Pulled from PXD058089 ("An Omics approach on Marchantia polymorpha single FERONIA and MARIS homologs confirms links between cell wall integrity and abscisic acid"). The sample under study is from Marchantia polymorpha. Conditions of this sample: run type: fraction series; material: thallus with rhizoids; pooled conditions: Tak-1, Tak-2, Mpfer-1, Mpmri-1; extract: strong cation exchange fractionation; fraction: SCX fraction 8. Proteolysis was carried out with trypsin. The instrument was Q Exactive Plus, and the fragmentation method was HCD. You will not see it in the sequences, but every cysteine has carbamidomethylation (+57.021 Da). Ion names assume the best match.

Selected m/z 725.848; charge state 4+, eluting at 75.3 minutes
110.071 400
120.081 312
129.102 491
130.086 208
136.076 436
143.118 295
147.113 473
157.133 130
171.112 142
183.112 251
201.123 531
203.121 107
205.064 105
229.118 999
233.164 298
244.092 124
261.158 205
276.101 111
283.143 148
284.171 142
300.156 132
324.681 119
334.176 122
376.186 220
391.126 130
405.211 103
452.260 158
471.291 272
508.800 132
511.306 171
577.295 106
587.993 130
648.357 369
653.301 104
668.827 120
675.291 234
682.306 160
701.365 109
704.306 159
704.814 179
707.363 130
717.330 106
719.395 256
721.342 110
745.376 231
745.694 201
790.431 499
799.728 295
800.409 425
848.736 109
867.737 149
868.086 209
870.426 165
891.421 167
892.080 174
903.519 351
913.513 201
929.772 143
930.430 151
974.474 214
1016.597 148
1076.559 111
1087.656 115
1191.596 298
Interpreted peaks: 110.071 Imm-H, 129.102 y1-H2O+, 130.086 y1-NH3+, 136.076 Imm-Y, 143.118 int(AV-CO), 147.113 y1+, 171.112 int(AV), 201.123 a2+, 205.064 int(GM(+15.99)), 229.118 b2+, 244.092 int(EN), 276.101 int(AGM(+15.99)), 284.171 y2+, 300.156 b3+, 324.681 y6++, 391.126 int(DAGM(+15.99)), 452.260 y9++, 508.800 y10++, 511.306 y5+, 648.357 y6+, 719.395 y7+, 721.342 parent-H2O++++, 745.376 y21+++, 790.431 y8+, 799.728 y22+++, 848.736 y23+++, 867.737 y24+++, 891.421 y25+++, 903.519 y9+, 929.772 y26+++, 1016.597 y10+
Best match: LDAGM(+15.99)YDENDTKDDTLAILAAHGAVHK, confident, 99%
Modifications: oxidation on M5
Calculated monoisotopic mass: 2899.3658 Da
Explained intensity: 58%
Cleavages seen: 14 of 26
Source protein: LysM domain-containing protein (AXG93_4448s1050, A0A176VD03)
Organism: Marchantia polymorpha
Neutral mass: 2899.363 Da